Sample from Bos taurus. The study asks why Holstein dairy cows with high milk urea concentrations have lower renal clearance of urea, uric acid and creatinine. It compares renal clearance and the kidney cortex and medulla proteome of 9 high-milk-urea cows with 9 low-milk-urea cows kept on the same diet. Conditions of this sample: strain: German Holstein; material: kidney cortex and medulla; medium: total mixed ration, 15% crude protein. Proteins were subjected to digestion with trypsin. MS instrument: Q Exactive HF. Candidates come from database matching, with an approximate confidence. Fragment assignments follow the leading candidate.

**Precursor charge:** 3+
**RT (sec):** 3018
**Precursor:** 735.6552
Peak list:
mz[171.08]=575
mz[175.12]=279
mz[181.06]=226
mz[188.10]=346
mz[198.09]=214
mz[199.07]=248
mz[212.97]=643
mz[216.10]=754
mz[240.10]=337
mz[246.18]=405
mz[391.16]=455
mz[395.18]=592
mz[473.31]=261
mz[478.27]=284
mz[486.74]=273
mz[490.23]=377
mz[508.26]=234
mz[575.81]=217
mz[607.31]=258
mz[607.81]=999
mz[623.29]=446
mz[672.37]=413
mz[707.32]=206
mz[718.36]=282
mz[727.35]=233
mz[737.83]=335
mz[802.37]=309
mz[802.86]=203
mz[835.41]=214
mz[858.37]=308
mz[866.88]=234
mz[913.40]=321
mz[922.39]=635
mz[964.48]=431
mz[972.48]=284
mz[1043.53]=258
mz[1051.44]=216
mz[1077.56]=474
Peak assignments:
| m/z | ion |
|---|---|
| 246.18 | y2+ +VK |
| 478.27 | y4+ +MT |
| 607.31 | y5+ +E |
| 835.41 | y7+ +EV |
| 972.48 | y8+ +H |
| 486.74 | y8++ |
| 1043.53 | y9+ +A |
| 737.83 | y13++ |
| 802.37 | y14++ +E |
| 866.88 | y15++ +E |
| 216.10 | b2+ +NT |
| 858.37 | y15-NH3++ |
| 922.39 | y16-NH3++ |
| 198.09 | b2-H2O+ |
| 199.07 | b2-NH3+ |
| 188.10 | a2+ |
Best candidate: NTEQEEGNEMAHEVEMTVK, probability 0.99
Elemental formula: C88H141N25O37S2 | Calculated mass: 2203.9362 Da | Share of listed intensity explained: 39% | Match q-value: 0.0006 | Neutral mass: 2203.944 Da | Residues the ladder does not order: N1-T2, E3-Q4, G7-M10, E13-V14, M16-T17, V18-K19